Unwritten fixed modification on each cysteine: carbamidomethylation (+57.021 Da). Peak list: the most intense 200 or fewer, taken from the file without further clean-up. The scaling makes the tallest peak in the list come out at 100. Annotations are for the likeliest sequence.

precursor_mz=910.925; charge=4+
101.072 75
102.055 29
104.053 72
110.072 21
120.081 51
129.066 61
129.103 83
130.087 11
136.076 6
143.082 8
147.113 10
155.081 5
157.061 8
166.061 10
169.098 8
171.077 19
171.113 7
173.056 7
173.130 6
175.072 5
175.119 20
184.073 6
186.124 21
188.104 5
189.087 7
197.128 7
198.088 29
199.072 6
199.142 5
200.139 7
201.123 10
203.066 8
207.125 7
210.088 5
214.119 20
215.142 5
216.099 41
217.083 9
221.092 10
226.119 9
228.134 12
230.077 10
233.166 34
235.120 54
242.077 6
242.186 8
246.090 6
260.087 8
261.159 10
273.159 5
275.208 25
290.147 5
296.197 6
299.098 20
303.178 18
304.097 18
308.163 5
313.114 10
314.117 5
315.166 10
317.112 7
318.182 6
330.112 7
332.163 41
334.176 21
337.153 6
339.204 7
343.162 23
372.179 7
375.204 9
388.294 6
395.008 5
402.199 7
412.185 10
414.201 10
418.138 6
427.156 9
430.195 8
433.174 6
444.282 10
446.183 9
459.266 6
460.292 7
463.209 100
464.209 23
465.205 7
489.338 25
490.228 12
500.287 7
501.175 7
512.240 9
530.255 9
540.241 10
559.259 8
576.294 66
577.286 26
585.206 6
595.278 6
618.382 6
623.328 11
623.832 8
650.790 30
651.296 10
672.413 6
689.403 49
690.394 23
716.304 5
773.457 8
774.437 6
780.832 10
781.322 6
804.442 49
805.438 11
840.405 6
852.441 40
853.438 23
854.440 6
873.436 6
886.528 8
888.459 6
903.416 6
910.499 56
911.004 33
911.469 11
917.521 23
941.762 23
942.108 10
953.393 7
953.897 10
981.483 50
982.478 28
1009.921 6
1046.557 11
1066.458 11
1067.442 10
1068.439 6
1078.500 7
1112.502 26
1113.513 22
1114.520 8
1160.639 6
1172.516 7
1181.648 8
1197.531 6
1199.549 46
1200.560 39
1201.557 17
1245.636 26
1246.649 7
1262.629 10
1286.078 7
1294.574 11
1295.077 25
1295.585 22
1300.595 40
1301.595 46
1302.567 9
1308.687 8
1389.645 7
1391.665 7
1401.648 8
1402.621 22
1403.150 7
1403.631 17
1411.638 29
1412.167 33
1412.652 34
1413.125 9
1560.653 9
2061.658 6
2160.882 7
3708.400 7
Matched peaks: 147.113 y1 +K; 275.208 y2 +K; 388.294 y3 +L; 489.338 y4 +T; 618.382 y5 +E; 804.442 y7 +DA; 917.521 y8 +L; 459.266 y8^2; 1046.557 y9 +E; 1262.629 y11 +SE; 1391.665 y12 +E; 1295.077 y22^2; 1412.167 y24^2 +PH; 941.762 y24^3; 129.066 b2 +GA; 216.099 b3 +S; 595.278 b17^3; 129.103 y1-H2O; 130.087 y1-NH3; 1245.636 y11-NH3; 1286.078 y22-H2O^2; 1403.150 y24-H2O^2; 198.088 b3-H2O; 313.114 b4-H2O; 427.156 b6-H2O; 540.241 b7-H2O; 101.072 a2; 188.104 a3; 228.134 int. GGI; 230.077 int. DGG; 242.077 int. SDG-H2O; 260.087 int. SDG; 318.182 int. GIF; 343.162 int. DGGI; 375.204 int. GGIF; 433.174 int. PGYD; 102.055 Imm-E; 104.053 Imm-M; 110.072 Imm-H; 120.081 Imm-F; 136.076 Imm-Y; 805.438 y7 13C; 1246.649 y11-NH3 13C; 1295.585 y22^2 13C
Possible peptides:
1) GASDGGIFIPHSEN[Deamidated]RFPGYDMESEELDAETLKK (prob. 40%)
2) GASDGGIFIPHSENRFPGYDMESEELDAETLKK with an M+1 precursor (prob. 35%)
3) something else (prob. 25%)
Precursor neutral mass: 3639.671 Da

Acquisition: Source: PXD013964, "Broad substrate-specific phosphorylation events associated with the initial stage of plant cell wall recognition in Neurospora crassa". The sample was sourced from Neurospora crassa. Proteins were digested with trypsin. Analysis was carried out on Q Exactive.